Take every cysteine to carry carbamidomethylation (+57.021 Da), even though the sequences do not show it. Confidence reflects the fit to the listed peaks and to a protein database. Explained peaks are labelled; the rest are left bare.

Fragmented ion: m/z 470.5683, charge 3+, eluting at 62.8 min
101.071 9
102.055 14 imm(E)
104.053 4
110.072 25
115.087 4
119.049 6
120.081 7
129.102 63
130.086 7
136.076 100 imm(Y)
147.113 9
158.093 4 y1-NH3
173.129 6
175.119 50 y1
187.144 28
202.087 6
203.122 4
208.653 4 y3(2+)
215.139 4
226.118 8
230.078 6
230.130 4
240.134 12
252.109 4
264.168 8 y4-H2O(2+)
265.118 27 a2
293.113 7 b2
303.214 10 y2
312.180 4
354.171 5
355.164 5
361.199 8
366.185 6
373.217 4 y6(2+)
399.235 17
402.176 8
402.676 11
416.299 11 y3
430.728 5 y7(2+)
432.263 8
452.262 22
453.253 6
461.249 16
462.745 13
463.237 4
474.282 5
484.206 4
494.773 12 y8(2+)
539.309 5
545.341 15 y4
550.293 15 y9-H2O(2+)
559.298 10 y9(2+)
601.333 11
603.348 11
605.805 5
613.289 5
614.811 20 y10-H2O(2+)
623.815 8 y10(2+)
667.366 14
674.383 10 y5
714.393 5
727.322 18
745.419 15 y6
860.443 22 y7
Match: YEEKDAEEIKR
Match confidence: firm, 99%
Modified residues: none
Formula: C60H96N16O23
Monoisotopic mass: 1408.6834 Da
Precursor error: -0.2 ppm
Explained intensity: 46%
Bond coverage: 10 of 10
Protein: Cilia- and flagella- associated protein 210 (CFAP210, Q0VFZ6)
Residues: 235-245
Organism: Homo sapiens
Observed mass: 1408.683 Da
Residues whose order the peaks leave open: none

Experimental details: Material from Homo sapiens was analysed. The sample: material: ejaculated spermatozoa. The digestion used trypsin. Fragmentation was carried out by HCD.